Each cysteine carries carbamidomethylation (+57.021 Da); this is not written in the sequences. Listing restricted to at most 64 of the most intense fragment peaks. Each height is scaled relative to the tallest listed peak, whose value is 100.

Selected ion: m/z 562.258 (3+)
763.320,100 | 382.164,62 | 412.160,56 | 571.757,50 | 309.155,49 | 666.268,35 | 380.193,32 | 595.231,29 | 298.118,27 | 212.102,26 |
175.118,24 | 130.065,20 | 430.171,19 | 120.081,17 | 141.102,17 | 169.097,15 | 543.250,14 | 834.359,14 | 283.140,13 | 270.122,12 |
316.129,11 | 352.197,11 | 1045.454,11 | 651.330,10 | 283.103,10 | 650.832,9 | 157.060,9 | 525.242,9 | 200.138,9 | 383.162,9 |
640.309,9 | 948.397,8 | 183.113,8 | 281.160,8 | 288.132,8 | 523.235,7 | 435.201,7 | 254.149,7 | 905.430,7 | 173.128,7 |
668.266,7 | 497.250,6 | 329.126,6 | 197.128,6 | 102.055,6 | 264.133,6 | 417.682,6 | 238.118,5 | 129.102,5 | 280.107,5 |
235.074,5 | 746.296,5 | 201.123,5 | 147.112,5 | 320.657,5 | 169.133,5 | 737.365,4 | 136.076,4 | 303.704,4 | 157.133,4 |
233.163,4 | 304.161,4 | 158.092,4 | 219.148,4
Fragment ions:
y1+ +R: 175.12
y2+ +E: 304.16
y3+ +M: 435.20
y4+ +C: 595.23
y4++: 298.12
y5+ +A: 666.27
y6+ +P: 763.32
y6++: 382.16
y7+ +A: 834.36
y7++: 417.68
y8+ +N: 948.40
y9+ +P: 1045.45
y9++: 523.24
y10++ +P: 571.76
b2+ +EW: 316.13
b3+ +N: 430.17
b4+ +L: 543.25
b5+ +P: 640.31
b6+ +P: 737.37
y1-NH3+: 158.09
y6-NH3+: 746.30
b3-H2O+: 412.16
b4-H2O+: 525.24
a1+: 102.06
a2+: 288.13
int(AP-CO): 141.10
int(AP): 169.10
int(PN): 212.10
int(PNA): 283.14
int(PPN): 309.16
int(PAC): 329.13
int(PPNA): 380.19
Top hit: EWNLPPNAPACMER
Est. probability: 0.99
Mods: only the fixed ones
Intensity explained: 74%
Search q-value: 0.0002
Protein: Methylosome protein WDR77 (WDR77, Q9BQA1)
Protein positions: 16-29
Neutral mass: 1683.752 Da
Stretches of unproven order: E1-W2

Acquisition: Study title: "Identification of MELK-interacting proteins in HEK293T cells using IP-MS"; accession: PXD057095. Species: Homo sapiens. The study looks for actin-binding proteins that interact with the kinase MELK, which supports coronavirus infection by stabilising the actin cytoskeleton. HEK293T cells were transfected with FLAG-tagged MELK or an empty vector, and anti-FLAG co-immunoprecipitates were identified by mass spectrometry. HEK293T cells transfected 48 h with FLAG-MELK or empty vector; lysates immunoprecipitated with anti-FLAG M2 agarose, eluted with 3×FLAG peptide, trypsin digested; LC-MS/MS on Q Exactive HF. Recorded for this sample: strain: HEK293T; material: cell lysate; extract: anti-FLAG immunoprecipitate, 3×FLAG peptide eluate; time: 48 h after transfection. Protease used: trypsin. Mass spectrometer Q Exactive HF, fragmentation HCD.